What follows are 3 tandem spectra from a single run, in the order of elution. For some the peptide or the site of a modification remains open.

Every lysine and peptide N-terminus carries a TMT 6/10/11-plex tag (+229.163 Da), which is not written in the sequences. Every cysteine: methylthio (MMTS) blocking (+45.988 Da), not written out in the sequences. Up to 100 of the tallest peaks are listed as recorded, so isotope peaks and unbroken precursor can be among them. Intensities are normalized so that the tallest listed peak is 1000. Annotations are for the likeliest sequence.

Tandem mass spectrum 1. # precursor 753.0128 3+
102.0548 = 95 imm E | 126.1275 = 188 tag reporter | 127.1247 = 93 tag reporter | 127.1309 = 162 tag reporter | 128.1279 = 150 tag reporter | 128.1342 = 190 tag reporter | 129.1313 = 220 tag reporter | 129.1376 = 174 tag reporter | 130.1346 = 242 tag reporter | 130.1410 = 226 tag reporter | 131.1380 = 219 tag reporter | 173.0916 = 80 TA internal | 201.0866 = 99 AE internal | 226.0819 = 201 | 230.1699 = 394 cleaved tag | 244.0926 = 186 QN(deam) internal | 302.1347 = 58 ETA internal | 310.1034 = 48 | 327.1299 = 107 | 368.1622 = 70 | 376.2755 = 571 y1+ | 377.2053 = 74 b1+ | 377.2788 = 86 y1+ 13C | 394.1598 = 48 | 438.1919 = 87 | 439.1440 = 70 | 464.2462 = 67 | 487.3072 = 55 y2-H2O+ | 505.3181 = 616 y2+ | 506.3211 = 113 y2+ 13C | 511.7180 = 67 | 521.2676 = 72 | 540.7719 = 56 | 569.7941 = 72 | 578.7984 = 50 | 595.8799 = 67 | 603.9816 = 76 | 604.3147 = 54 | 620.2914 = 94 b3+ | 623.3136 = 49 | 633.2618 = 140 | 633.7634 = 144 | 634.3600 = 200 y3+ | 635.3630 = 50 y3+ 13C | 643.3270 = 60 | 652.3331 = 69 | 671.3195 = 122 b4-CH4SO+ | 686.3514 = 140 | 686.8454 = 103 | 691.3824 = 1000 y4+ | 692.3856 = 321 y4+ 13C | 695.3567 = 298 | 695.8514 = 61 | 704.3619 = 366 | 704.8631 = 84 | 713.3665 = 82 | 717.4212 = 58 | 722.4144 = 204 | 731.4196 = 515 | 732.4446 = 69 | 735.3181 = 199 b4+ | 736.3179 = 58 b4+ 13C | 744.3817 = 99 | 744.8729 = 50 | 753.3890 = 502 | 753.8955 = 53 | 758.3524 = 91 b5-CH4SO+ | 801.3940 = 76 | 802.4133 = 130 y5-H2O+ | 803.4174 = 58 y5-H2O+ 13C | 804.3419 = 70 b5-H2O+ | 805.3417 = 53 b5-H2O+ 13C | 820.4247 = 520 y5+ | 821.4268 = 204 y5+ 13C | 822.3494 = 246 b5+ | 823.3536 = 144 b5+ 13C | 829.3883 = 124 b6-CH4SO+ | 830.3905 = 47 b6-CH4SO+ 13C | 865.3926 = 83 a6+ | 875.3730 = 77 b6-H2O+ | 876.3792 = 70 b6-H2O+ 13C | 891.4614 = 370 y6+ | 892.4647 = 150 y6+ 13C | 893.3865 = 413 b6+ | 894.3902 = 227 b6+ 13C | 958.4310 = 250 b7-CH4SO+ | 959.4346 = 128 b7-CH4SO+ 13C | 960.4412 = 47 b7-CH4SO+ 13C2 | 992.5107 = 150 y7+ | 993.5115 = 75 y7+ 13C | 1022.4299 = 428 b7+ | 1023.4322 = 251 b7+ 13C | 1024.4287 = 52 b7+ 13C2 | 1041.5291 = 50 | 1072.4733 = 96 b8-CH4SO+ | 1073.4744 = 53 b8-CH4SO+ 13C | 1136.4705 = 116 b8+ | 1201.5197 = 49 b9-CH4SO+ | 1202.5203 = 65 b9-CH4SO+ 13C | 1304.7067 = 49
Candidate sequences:
#1 M(ox)QN(deam)DSAENETAEGEEK, low
#2 M(ox)Q(deam)NDSAENETAEGEEK, low
The doubt is over which residue is modified.

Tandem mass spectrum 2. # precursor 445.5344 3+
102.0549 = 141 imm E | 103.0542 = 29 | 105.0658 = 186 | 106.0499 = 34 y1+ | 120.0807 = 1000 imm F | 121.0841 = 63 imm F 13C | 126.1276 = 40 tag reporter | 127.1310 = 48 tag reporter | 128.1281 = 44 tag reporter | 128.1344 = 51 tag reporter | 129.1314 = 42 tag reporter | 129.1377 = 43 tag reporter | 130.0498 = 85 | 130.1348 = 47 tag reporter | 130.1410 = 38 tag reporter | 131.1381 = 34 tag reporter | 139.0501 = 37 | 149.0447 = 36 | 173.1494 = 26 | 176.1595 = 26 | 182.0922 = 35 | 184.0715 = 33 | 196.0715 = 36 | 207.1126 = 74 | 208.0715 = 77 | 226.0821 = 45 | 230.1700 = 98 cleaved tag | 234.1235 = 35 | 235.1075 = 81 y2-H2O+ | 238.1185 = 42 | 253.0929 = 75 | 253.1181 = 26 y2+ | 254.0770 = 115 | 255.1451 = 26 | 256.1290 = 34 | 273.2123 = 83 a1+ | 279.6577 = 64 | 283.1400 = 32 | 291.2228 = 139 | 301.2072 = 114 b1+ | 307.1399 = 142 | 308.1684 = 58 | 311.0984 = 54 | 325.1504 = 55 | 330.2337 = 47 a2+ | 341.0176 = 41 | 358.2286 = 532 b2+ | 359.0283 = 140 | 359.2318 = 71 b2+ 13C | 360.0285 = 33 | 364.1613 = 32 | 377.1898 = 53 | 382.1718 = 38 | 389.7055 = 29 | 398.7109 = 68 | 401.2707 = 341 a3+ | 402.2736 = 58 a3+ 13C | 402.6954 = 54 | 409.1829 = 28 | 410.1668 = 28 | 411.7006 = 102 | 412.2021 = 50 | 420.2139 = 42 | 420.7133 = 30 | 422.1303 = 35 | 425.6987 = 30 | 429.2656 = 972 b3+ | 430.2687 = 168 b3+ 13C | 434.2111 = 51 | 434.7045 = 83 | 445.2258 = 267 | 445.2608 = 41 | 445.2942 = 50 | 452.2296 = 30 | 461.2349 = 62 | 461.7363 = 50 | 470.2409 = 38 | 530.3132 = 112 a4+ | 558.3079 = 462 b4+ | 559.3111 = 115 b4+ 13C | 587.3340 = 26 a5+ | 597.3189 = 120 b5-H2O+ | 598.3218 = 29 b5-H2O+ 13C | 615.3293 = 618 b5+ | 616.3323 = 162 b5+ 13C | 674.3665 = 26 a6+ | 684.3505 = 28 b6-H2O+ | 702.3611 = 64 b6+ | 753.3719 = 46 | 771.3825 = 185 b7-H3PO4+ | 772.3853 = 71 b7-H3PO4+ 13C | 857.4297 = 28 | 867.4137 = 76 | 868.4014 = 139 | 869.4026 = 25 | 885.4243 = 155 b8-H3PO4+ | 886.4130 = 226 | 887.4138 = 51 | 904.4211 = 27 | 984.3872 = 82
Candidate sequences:
#1 AGAEGSS(ph)NVFS, high
Cleavages seen: 8 of 10 | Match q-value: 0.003 | Cleavage: one end was not made by the enzyme

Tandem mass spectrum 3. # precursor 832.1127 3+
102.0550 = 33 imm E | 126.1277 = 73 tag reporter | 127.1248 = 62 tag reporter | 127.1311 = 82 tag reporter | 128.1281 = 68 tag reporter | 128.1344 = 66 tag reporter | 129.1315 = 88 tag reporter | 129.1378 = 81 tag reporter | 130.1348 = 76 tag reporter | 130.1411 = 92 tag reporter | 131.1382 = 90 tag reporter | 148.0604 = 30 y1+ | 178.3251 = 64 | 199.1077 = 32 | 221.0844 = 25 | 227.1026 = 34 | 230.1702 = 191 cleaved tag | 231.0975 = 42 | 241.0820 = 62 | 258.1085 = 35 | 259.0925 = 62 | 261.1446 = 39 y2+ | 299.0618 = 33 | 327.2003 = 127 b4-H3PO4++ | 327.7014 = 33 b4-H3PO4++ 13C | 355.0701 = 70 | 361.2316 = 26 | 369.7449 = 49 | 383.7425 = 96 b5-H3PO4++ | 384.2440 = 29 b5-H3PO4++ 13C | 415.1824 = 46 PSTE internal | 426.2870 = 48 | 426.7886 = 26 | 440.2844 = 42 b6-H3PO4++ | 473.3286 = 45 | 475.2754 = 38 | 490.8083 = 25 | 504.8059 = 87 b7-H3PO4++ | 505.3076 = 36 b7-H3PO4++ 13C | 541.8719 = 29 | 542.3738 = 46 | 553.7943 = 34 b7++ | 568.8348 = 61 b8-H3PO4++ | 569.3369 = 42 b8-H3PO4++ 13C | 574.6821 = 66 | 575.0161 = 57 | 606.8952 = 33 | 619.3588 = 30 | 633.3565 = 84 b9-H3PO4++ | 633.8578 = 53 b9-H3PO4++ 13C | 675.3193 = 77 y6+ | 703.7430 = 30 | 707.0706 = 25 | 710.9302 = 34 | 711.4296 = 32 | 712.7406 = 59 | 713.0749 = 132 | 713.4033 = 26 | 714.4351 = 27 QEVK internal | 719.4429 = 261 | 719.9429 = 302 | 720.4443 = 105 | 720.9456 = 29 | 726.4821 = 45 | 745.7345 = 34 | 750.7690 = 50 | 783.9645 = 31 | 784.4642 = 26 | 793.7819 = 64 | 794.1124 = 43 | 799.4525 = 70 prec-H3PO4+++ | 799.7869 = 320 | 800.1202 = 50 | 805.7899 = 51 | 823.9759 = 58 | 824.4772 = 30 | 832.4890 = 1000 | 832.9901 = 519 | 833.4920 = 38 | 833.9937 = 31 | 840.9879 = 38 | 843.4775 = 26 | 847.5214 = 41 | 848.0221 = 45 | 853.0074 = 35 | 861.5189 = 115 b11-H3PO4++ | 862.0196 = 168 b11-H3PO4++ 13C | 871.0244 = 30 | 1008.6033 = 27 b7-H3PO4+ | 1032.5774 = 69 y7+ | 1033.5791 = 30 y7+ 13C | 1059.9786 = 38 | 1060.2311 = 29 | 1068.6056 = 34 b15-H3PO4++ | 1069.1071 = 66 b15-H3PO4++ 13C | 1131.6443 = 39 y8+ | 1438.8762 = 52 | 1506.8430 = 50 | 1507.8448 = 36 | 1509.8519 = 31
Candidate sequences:
#1 RTPS(ph)LLEQEVKPSTELE, fairly high
Cleavages seen: 6 of 16 | Cleavage: one end was not made by the enzyme

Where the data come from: The sample was sourced from Mus musculus. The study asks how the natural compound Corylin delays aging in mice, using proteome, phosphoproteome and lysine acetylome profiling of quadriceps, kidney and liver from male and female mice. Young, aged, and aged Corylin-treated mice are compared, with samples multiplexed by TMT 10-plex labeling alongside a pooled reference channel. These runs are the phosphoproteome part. Conditions of this sample: strain: C57BL/6J; material: quadriceps muscle; extract: TiO2 phosphopeptide enrichment (acetyl-lysine flow-through); sex: male; mixed groups: young, aged, aged + Corylin, pooled reference. enzyme=trypsin. The experiment used Orbitrap Fusion Lumos as its mass spectrometer.